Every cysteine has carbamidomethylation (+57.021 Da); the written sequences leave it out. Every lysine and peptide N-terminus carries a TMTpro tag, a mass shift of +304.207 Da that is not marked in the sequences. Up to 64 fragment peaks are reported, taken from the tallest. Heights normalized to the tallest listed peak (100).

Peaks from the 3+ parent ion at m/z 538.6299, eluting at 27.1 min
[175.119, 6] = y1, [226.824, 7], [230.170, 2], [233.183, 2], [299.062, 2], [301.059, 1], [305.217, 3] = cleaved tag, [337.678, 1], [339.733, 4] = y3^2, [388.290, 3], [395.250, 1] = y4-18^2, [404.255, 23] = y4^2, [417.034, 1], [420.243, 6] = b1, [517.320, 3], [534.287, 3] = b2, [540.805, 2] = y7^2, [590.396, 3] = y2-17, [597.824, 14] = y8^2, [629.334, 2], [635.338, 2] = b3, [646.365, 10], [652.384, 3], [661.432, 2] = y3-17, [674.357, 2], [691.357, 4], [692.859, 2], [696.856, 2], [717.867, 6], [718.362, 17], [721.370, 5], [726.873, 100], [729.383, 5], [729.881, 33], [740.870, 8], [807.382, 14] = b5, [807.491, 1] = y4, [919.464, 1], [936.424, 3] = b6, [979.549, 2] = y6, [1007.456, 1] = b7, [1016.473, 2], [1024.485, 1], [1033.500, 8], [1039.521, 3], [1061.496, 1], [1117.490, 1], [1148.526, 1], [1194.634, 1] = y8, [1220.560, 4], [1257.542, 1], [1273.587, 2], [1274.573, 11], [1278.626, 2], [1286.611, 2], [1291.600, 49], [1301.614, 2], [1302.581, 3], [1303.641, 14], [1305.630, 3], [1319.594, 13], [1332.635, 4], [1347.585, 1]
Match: DNTGDEAKR [99%]
Mods: only the fixed ones; Molecular formula: C54[13C]14H114N16[15N]4O24; Monoisotopic mass: 1612.8666 Da; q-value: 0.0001; Species: Bdellovibrio bacteriovorus; Precursor neutral mass: 1612.868 Da

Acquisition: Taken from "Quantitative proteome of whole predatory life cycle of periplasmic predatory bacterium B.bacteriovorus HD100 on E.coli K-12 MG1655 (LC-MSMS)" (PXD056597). Organism(s): Bdellovibrio bacteriovorus HD100. Experimental condition: strain: HD100 and K-12 MG1655; material: cell pellet; genotype: wild type; medium: Ca/HEPES buffer. Proteins were subjected to digestion with trypsin. Data acquired on Orbitrap Fusion Lumos.